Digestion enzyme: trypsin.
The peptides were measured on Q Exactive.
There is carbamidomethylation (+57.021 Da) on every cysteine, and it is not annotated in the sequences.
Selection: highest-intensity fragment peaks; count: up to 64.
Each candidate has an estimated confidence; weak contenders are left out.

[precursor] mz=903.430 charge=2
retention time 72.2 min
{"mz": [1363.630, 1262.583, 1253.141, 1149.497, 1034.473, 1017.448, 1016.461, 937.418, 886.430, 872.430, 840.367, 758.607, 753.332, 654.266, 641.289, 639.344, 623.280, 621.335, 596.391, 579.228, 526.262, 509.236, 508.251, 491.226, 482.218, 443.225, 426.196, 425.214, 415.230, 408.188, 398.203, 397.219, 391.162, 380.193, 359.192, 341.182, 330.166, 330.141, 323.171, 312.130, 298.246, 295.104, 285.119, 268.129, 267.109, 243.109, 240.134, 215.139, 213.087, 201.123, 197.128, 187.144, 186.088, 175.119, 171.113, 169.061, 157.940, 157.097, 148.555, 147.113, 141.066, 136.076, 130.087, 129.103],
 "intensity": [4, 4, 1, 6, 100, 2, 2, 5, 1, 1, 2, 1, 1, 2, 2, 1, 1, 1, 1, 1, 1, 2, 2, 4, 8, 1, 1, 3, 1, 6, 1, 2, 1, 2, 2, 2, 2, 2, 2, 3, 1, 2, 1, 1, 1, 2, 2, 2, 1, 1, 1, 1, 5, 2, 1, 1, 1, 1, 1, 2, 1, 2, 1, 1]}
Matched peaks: 175.12 = y1 | 482.22 = y3 | 654.27 = y5 | 753.33 = y6 | 840.37 = y7 | 937.42 = y8 | 1034.47 = y9 | 1149.50 = y10 | 1262.58 = y11 | 1363.63 = y12 | 186.09 = b2 | 243.11 = b3 | 330.14 = b4 | 443.23 = b5 | 579.23 = y4-18 | 1016.46 = y9-18 | 1017.45 = y9-17 | 623.28 = y11-17(2+) | 169.06 = b2-17 | 312.13 = b4-18 | 425.21 = b5-18 | 426.20 = b5-17 | 526.26 = b6-18 | 639.34 = b7-18 | 415.23 = a5 | 129.10 = VG-28 internal | 157.10 = VG internal | 187.14 = IT-28 internal | 197.13 = IT-18 internal | 201.12 = SI internal | 213.09 = DP internal | 215.14 = IT internal | 330.17 = TID internal | 341.18 = PSVG internal | 359.19 = GSIT internal
Candidate: GQGSITIDPPSVGDFCR
Conf.: 99%
Chemical formula: C76H120N22O27S
Theoretical neutral mass: 1804.8414 Da
Intensity explained: 79%
Bonds covered: 13 of 16
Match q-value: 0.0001
Observed mass: 1804.845 Da
Order taken from the database: G1-Q2, G13-D14, F15-C16